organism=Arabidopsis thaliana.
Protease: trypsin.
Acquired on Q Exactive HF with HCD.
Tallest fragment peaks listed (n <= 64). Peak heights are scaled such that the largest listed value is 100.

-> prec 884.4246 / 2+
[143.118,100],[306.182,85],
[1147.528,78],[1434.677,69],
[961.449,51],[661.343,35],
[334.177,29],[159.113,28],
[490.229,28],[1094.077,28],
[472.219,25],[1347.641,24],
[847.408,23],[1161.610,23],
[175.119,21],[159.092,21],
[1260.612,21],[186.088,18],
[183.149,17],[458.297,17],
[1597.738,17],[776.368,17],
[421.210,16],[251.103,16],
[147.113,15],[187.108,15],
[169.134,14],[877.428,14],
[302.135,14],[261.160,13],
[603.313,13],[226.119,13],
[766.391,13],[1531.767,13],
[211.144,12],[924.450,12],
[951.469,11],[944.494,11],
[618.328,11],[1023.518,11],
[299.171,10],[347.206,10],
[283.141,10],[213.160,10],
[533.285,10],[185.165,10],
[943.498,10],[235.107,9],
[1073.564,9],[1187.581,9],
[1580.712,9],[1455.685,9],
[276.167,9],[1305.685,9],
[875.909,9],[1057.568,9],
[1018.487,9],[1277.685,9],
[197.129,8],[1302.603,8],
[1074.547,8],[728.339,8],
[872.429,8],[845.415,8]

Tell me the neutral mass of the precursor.
1766.835 Da, where the mass equals 2 times (m/z − 1.00728).

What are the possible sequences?
1) (cam)-LYSSLWNADQWATR: highly likely, 85%

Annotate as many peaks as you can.
a1	143.12
a2	306.18
y9	1147.53
y12	1434.68
y8	961.45
y5	661.34
b2	334.18
b4-H2O	490.23
y8-H2O^2+	472.22
y11	1347.64
y7	847.41
y1	175.12
imm. W	159.09
y10	1260.61
int. NA	186.09
y13	1597.74
y6	776.37
b3	421.21
int. YS	251.10
b5-H2O	603.31
y3	347.21
y4	533.29
y13-NH3	1580.71
y2	276.17
prec-NH3^2+	875.91

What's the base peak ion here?
The peak at m/z 143.118 comes from a1, that is, the first residue (L), charge 1+, minus CO.

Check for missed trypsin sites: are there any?
The peptide contains none.